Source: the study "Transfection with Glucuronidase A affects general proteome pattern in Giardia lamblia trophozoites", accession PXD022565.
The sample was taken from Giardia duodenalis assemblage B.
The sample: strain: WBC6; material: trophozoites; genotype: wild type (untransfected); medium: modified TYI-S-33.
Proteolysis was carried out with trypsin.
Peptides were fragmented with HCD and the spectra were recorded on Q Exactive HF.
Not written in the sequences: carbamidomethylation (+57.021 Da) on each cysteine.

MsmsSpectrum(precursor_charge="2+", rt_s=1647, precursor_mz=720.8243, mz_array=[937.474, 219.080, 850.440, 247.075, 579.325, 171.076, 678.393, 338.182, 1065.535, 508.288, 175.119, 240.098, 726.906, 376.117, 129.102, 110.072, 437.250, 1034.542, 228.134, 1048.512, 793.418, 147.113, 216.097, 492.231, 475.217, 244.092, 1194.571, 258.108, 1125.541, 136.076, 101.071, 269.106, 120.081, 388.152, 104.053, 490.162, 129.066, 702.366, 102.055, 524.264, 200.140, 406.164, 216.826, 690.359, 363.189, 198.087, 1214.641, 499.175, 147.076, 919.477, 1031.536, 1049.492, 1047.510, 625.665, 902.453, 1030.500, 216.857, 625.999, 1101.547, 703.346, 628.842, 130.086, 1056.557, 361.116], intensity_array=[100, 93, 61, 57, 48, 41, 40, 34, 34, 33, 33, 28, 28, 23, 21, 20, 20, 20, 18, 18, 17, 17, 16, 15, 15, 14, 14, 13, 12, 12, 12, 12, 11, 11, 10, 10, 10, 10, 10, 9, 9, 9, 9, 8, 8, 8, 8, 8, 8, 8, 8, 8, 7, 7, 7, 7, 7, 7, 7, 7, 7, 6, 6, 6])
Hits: {"DMEQSGDVAAVYR": 0.99}
Modified residues: none
Mass error: -0.7 ppm
Share of listed intensity explained: 62%
Backbone bonds with an ion: 11 of 12
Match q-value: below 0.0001
Organism: Giardia duodenalis
Neutral mass: 1439.634 Da
Residues whose order the peaks leave open: D1-M2
What each peak is: 101.071 -> imm(Q), 102.055 -> imm(E), 104.053 -> imm(M), 136.076 -> imm(Y), 175.119 -> y1, 198.087 -> int(QS-H2O), 216.097 -> int(QS), 219.080 -> a2, 240.098 -> int(EQ-H2O), 247.075 -> b2, 258.108 -> int(EQ), 338.182 -> y2, 376.117 -> b3, 437.250 -> y3, 508.288 -> y4, 524.264 -> y10-H2O++, 579.325 -> y5, 678.393 -> y6, 793.418 -> y7, 850.440 -> y8, 937.474 -> y9, 1048.512 -> y10-NH3, 1065.535 -> y10, 1194.571 -> y11